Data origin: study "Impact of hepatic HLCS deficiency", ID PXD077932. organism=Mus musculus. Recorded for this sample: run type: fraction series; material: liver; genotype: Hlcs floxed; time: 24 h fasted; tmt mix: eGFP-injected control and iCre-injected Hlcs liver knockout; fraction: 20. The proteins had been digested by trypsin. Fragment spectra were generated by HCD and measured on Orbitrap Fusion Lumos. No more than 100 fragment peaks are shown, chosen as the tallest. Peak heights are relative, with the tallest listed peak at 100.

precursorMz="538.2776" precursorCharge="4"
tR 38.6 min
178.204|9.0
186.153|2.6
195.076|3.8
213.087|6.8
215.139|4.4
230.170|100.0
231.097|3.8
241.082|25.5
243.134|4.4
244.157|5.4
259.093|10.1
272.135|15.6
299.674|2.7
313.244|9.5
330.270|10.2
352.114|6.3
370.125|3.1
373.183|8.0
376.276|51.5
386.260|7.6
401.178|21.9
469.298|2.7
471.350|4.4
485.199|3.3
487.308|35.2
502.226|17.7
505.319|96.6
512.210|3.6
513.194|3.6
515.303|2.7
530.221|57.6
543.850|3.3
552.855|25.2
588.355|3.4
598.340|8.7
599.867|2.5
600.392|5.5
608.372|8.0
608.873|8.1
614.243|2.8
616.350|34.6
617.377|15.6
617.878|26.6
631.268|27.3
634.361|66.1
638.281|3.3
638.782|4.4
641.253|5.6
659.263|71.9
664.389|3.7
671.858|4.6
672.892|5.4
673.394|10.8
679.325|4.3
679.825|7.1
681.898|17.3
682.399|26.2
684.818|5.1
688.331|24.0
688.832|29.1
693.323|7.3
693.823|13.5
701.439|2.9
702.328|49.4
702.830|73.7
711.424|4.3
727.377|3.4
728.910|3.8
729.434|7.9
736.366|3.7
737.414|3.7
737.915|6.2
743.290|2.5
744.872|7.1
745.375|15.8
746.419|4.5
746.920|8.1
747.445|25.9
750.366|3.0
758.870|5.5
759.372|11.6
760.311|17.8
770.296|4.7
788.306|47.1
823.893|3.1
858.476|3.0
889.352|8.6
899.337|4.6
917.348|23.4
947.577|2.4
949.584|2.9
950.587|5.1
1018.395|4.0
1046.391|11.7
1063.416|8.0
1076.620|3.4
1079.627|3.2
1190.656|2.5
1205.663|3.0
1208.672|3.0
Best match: RDEEEEEEK[TMT6plex]LEEK[TMT6plex] (prob. 0.99)
Modifications: a TMT 6/10/11-plex tag on K9 and a TMT 6/10/11-plex tag on K13; Molecular formula: C84[13C]8H150N20[15N]2O36; Calculated mass: 2149.0792 Da; Mass error: +1.0 ppm; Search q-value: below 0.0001; Protein match: Calnexin (Canx, P35564); Residues: 538-550; Organism: Mus musculus
Identified fragments: 215.139 -> int LE-CO; 230.170 -> tag ion; 231.097 -> int EE-CO; 241.082 -> int EE-H2O; 243.134 -> int LE; 244.157 -> y2-H2O^2; 259.093 -> int EE; 272.135 -> b2; 373.183 -> a3; 376.276 -> y1; 401.178 -> b3; 471.350 -> int K[TMT6plex]L; 487.308 -> y2-H2O; 502.226 -> a4; 505.319 -> y2; 512.210 -> b4-H2O; 513.194 -> b4-NH3; 530.221 -> b4; 543.850 -> y5-H2O^2; 552.855 -> y5^2; 600.392 -> int EK[TMT6plex]L; 608.372 -> y6-H2O^2; 608.873 -> y6-H2O^2 M+1; 616.350 -> y3-H2O; 617.377 -> y6^2; 631.268 -> a5; 634.361 -> y3; 641.253 -> b5-H2O; 659.263 -> b5; 672.892 -> y7-H2O^2; 681.898 -> y7^2; 682.399 -> y7^2 M+1; 693.323 -> b9-H2O^2; 702.328 -> b9^2; 702.830 -> b9^2 M+1; 729.434 -> y4-H2O; 737.414 -> y8-H2O^2; 737.915 -> y8-H2O^2 M+1; 746.419 -> y8^2; 746.920 -> y8^2 M+1; 747.445 -> y4; 758.870 -> b10^2; 760.311 -> a6; 770.296 -> b6-H2O; 788.306 -> b6; 889.352 -> a7; 899.337 -> b7-H2O; 917.348 -> b7; 1018.395 -> a8; 1046.391 -> b8